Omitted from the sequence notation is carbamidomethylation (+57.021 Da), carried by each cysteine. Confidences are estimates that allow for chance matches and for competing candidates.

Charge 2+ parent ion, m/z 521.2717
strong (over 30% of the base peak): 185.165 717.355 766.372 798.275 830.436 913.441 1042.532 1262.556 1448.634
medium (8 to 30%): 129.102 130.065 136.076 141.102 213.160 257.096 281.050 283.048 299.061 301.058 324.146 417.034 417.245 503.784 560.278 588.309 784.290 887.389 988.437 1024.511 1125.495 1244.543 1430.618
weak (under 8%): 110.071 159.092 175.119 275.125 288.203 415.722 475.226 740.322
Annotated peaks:
mz,ion
175.119,y1
766.372,b6
913.441,y7
ID: KFFDDLTR
Confidence in the match: highly likely, 90%
Modifications: none; Formula: C48H72N12O14; Explained intensity: 10%; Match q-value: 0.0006; Precursor neutral mass: 1040.529 Da; Residues the ladder does not order: F2-L6

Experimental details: Proteolysis was carried out with trypsin. The instrument was Orbitrap Fusion Lumos. The peak lists were processed by MaxQuant, which moves fragments of known charge to their 1+ m/z.